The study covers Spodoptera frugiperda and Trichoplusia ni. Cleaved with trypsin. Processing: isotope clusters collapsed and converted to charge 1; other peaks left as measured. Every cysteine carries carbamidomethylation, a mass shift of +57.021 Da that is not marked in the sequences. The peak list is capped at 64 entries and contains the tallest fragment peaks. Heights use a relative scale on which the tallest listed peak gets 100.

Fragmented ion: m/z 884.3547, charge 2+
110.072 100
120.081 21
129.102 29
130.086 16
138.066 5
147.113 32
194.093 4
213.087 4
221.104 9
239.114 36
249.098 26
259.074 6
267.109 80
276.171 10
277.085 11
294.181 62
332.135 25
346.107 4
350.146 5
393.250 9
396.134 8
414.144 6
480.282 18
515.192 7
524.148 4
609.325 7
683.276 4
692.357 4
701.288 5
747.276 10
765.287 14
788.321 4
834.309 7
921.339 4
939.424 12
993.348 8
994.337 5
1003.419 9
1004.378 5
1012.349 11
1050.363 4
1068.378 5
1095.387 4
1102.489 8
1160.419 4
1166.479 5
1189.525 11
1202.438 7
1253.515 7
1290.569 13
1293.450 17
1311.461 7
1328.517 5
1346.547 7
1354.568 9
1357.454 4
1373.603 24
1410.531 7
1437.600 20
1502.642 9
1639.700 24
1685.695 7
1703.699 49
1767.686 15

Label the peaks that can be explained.
147.113 (y1), 294.181 (y2), 393.250 (y3), 480.282 (y4), 609.325 (y5), 1003.419 (y8), 1166.479 (y9), 1253.515 (y10), 1354.568 (y11), 267.109 (b2), 414.144 (b3), 515.192 (b4), 765.287 (b6), 1012.349 (b8), 129.102 (y1-H2O), 130.086 (y1-NH3), 276.171 (y2-H2O), 692.357 (y6-CH4SO), 939.424 (y8-CH4SO), 1102.489 (y9-CH4SO), 1189.525 (y10-CH4SO), 1290.569 (y11-CH4SO), 1437.600 (y12-CH4SO), 249.098 (b2-H2O), 350.146 (b3-CH4SO), 396.134 (b3-H2O), 701.288 (b6-CH4SO), 747.276 (b6-H2O), 788.321 (b7-CH4SO), 834.309 (b7-H2O), 994.337 (b8-H2O), 1095.387 (b9-CH4SO), 1311.461 (b11-CH4SO), 1357.454 (b11-H2O), 1410.531 (b12-CH4SO), 239.114 (a2), 259.074 (EM(ox)-H2O internal), 277.085 (EM(ox) internal), 524.148 (SCM(ox)E internal), 110.072 (imm. H), 120.081 (imm. F)

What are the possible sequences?
HEM(ox)TSYSCM(ox)ESVFK
Certainty: secure
Could also be: none close